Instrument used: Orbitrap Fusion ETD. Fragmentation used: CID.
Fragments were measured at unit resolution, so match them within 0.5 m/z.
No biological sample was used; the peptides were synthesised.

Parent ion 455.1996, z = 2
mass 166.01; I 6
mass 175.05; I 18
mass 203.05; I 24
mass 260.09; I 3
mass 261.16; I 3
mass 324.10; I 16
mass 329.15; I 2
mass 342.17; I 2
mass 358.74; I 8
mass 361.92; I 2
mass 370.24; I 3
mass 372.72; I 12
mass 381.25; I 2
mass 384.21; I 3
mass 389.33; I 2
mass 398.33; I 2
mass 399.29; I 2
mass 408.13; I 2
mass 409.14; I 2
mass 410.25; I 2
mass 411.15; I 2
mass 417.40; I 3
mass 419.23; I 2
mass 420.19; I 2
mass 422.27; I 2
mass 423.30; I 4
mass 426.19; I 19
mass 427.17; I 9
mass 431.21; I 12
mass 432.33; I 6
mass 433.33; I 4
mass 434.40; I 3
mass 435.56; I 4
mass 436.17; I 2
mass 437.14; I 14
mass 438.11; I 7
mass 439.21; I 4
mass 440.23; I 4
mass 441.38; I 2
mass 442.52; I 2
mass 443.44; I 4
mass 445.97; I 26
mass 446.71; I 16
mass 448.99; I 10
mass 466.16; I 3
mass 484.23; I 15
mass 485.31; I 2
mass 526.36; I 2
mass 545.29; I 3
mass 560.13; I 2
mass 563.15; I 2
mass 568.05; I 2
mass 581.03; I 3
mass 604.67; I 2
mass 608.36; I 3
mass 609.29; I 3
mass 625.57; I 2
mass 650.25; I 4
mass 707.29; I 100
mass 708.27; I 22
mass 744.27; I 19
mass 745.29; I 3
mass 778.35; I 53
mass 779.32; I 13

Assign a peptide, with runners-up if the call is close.
MAGSHPYF
ID confidence: 99%

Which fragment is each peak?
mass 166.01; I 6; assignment y1
mass 175.05; I 18; assignment a2
mass 203.05; I 24; assignment b2
mass 260.09; I 3; assignment b3
mass 261.16; I 3; assignment none
mass 324.10; I 16; assignment none
mass 329.15; I 2; assignment none
mass 342.17; I 2; assignment none
mass 358.74; I 8; assignment none
mass 361.92; I 2; assignment none
mass 370.24; I 3; assignment none
mass 372.72; I 12; assignment b7++
mass 381.25; I 2; assignment none
mass 384.21; I 3; assignment none
mass 389.33; I 2; assignment none
mass 398.33; I 2; assignment none
mass 399.29; I 2; assignment none
mass 408.13; I 2; assignment y3-H2O
mass 409.14; I 2; assignment none
mass 410.25; I 2; assignment none
mass 411.15; I 2; assignment none
mass 417.40; I 3; assignment none
mass 419.23; I 2; assignment none
mass 420.19; I 2; assignment none
mass 422.27; I 2; assignment none
mass 423.30; I 4; assignment none
mass 426.19; I 19; assignment y3
mass 427.17; I 9; assignment none
mass 431.21; I 12; assignment none
mass 432.33; I 6; assignment none
mass 433.33; I 4; assignment none
mass 434.40; I 3; assignment none
mass 435.56; I 4; assignment none
mass 436.17; I 2; assignment none
mass 437.14; I 14; assignment none
mass 438.11; I 7; assignment none
mass 439.21; I 4; assignment none
mass 440.23; I 4; assignment none
mass 441.38; I 2; assignment none
mass 442.52; I 2; assignment none
mass 443.44; I 4; assignment none
mass 445.97; I 26; assignment parent-H2O++
mass 446.71; I 16; assignment none
mass 448.99; I 10; assignment none
mass 466.16; I 3; assignment b5-H2O
mass 484.23; I 15; assignment b5
mass 485.31; I 2; assignment b5 M+1
mass 526.36; I 2; assignment none
mass 545.29; I 3; assignment none
mass 560.13; I 2; assignment none
mass 563.15; I 2; assignment none
mass 568.05; I 2; assignment none
mass 581.03; I 3; assignment none
mass 604.67; I 2; assignment none
mass 608.36; I 3; assignment none
mass 609.29; I 3; assignment none
mass 625.57; I 2; assignment none
mass 650.25; I 4; assignment y5
mass 707.29; I 100; assignment y6
mass 708.27; I 22; assignment y6 M+1
mass 744.27; I 19; assignment b7
mass 745.29; I 3; assignment b7 M+1
mass 778.35; I 53; assignment y7
mass 779.32; I 13; assignment y7 M+1

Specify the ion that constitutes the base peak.
Ion y6 is the peak at m/z 707.29: the last 6 residues (GSHPYF), charge 1+.

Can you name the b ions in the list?
b2, b3, b5 and b7.

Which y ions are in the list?
y1, y3, y5, y6 and y7.